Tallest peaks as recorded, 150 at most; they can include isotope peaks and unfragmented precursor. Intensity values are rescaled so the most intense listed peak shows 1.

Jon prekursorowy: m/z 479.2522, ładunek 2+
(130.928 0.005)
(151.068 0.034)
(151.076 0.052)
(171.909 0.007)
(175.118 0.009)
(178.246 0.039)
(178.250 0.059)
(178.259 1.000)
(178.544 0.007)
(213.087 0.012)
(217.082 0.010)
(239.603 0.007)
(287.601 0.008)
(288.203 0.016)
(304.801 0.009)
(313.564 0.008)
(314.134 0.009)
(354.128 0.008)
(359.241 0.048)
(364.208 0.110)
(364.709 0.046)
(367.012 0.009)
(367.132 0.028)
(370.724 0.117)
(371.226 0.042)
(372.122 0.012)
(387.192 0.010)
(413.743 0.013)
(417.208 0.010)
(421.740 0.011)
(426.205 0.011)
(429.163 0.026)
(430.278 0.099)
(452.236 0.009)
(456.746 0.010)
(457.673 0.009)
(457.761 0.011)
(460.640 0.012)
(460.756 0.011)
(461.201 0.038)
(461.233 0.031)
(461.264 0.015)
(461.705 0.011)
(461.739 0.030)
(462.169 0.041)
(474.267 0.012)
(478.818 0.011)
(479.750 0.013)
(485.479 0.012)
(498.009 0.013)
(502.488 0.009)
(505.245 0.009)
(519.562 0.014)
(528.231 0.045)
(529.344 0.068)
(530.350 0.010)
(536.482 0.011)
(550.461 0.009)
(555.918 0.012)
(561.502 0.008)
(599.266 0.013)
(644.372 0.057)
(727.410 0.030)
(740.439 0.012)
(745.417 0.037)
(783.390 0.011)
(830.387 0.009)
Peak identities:
- y1 +R, 175.118
- y2 +L, 288.203
- y3 +A, 359.241
- y4 +A, 430.278
- y5 +V, 529.344
- y6 +D, 644.372
- y7 +T, 745.417
- y8 2+ +P, 421.740
- b2 +DP, 213.087
- b3 +T, 314.134
- b4 +D, 429.163
- b5 +V, 528.231
- b6 +A, 599.266
- b8 +AL, 783.390
- y7-H2O, 727.410
- y7-H2O 2+, 364.208
- y7-H2O 2+ M+1, 364.709
- y5 M+1, 530.350
Peptide: DPTDVAALR
Confidence: 0.99
Competing matches: nothing close
Theoretical neutral mass: 956.4927 Da; Precursor error: -3.0 ppm; Intensity explained: 26%; Cleavages seen: 8 of 8; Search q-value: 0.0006; Protein match: TBC1 domain family member 20 (TBC1D20, Q96BZ9); Residues whose order the peaks leave open: none

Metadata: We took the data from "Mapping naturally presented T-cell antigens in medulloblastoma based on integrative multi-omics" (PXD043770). The material is from Homo sapiens. Sample details: material: brain tumor tissue; clinical group: medulloblastoma; extract: HLA class I immunoprecipitation (W6/32). Protease: none. The instrument in this experiment was Orbitrap Fusion Lumos; ions were fragmented by CID.